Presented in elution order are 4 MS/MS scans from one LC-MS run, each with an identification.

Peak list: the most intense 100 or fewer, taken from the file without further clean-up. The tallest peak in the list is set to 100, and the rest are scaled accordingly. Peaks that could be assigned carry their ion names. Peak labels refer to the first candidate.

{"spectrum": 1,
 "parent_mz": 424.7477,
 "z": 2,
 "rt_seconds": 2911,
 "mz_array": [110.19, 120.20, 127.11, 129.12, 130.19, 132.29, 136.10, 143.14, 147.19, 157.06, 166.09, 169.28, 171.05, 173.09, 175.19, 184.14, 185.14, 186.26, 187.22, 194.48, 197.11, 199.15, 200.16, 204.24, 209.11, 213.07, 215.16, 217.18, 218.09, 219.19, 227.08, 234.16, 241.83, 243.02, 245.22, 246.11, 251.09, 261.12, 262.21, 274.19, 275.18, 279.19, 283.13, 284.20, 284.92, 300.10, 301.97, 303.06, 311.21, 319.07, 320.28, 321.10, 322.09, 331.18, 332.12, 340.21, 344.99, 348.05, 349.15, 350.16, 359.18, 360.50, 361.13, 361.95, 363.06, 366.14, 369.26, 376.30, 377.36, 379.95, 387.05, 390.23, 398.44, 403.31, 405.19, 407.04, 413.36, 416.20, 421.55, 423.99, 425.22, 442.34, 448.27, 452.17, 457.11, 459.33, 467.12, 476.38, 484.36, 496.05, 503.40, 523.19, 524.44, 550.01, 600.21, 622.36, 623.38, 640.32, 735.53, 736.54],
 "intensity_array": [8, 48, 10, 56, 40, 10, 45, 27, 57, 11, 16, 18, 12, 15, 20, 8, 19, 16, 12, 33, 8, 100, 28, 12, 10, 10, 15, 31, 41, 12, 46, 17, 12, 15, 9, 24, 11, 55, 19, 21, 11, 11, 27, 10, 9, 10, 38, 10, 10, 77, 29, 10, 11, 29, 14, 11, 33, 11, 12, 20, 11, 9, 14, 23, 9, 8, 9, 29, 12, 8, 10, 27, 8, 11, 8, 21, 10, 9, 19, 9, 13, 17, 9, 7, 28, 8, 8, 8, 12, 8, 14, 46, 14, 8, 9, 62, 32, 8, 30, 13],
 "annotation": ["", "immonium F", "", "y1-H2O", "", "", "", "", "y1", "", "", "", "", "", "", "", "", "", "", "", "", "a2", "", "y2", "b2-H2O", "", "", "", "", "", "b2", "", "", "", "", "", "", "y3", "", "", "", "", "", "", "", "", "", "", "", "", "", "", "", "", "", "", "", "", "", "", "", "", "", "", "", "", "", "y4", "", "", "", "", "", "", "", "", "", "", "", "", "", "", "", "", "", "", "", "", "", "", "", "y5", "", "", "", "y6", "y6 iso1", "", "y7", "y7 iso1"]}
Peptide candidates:
#1 ILVFDGGK	confident, 99%
Modified residues: none
Explained intensity: 30%
Cleavages seen: 7 of 7

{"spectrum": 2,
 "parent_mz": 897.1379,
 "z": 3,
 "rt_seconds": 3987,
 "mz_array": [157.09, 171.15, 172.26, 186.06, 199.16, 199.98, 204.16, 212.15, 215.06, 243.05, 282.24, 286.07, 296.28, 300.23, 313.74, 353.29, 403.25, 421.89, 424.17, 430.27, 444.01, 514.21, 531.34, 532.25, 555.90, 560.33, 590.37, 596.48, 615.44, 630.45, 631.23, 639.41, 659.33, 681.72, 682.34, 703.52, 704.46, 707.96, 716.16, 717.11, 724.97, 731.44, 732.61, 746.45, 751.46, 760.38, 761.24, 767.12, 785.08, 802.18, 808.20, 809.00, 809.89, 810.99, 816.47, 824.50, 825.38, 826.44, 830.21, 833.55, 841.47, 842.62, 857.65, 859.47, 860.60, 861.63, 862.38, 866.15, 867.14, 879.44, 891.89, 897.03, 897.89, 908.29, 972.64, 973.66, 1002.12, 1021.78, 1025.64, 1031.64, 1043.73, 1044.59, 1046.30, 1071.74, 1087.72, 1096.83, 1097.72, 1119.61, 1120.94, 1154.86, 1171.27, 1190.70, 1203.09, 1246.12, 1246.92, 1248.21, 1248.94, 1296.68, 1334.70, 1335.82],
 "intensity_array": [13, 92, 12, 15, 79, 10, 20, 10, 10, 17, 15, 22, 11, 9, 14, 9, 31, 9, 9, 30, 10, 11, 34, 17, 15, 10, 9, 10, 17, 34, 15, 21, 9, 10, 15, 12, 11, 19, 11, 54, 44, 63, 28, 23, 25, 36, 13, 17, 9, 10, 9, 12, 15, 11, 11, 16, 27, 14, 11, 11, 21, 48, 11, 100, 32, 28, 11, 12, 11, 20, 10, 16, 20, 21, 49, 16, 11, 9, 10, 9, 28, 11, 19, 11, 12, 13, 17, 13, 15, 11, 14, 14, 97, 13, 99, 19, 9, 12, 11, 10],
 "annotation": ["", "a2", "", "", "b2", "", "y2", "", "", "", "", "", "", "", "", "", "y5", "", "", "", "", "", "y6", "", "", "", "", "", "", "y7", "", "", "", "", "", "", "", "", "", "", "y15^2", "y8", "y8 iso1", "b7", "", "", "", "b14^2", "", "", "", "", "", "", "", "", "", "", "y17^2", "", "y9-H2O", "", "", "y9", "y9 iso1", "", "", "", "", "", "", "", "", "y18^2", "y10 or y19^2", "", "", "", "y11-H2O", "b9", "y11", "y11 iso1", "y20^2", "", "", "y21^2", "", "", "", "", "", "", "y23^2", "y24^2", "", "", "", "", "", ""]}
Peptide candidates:
#1 VVSPDTFERPIYAGNAIQTVQAGAGK	confident, 99%
Modified residues: none
Explained intensity: 43%
Cleavages seen: 16 of 25
Organism: Methylorubrum extorquens

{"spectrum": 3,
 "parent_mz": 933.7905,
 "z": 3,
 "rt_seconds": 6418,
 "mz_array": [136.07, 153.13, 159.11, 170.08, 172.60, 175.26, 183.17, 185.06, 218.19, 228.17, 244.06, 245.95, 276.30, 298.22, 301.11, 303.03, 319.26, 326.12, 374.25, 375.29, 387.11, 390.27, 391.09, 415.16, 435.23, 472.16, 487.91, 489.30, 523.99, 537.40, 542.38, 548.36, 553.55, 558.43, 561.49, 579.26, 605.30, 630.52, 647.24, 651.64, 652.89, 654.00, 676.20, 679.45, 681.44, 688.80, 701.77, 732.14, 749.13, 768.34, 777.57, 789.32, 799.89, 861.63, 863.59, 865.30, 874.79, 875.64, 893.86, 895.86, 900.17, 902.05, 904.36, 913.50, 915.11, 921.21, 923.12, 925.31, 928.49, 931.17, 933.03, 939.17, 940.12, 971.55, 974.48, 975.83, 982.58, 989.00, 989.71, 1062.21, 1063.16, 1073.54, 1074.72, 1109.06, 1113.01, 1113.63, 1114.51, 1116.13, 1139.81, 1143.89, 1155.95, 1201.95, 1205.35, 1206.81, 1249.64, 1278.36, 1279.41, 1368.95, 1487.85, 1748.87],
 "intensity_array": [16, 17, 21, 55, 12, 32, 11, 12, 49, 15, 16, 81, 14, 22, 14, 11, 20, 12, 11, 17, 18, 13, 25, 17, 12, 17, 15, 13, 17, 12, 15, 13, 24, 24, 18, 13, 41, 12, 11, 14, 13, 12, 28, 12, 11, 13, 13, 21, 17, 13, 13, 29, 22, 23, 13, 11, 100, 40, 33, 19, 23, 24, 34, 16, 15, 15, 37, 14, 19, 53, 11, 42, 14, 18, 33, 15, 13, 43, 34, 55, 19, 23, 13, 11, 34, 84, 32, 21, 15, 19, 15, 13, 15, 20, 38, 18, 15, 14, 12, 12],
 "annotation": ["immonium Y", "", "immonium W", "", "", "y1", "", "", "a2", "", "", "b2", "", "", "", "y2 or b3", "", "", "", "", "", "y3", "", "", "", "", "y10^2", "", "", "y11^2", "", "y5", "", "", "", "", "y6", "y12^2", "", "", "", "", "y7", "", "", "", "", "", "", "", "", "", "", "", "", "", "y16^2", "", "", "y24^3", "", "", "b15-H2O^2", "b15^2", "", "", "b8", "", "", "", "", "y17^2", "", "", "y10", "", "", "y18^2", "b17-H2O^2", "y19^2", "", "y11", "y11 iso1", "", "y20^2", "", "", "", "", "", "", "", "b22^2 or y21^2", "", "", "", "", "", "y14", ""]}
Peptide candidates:
#1 NMGSWTFVEPYLDWVLGQAGSASKR	confident, 99%
Modified residues: none
Explained intensity: 38%
Cleavages seen: 16 of 24

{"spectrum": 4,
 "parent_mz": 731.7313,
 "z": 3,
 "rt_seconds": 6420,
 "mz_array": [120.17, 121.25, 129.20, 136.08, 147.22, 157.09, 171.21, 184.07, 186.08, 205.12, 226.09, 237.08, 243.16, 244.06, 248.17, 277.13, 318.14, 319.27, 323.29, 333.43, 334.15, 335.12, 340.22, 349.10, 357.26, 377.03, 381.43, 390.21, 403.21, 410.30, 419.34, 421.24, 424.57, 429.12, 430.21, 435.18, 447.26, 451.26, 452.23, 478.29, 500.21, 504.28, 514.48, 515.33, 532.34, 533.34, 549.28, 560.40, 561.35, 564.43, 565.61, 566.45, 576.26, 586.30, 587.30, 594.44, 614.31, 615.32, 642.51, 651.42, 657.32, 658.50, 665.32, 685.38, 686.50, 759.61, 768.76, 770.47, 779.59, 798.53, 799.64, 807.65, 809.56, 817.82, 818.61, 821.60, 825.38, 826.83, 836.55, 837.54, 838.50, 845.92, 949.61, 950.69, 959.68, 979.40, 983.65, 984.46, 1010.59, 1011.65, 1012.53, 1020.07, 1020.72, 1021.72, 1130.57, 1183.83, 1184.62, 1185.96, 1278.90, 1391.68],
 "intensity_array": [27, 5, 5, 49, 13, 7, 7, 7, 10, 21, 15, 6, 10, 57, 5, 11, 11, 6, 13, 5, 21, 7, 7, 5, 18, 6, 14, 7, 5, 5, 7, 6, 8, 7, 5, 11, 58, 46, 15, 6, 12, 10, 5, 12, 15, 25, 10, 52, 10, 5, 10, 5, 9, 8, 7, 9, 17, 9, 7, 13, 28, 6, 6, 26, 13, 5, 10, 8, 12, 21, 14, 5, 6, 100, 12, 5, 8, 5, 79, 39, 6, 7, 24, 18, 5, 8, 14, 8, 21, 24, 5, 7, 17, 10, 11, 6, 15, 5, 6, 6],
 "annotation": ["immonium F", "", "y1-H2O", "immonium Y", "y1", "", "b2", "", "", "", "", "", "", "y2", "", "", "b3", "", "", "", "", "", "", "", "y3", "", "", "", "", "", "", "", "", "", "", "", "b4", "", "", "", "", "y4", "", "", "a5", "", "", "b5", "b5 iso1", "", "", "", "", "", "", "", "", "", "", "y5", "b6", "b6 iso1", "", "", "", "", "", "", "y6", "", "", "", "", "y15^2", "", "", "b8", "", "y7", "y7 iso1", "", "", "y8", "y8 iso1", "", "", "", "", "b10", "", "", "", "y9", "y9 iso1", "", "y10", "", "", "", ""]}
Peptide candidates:
#1 LGFELPPAGQYAIGQFFLPK	confident, 99%
Modified residues: none
Explained intensity: 50%
Cleavages seen: 16 of 19

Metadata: The sample under study is from Methylorubrum extorquens PA1. Sample details: strain: PA1; material: bacterial cells. Protein digestion was performed with trypsin. These are HCD spectra acquired on Orbitrap Fusion. The fragment scans are low resolution (about ±0.5 m/z).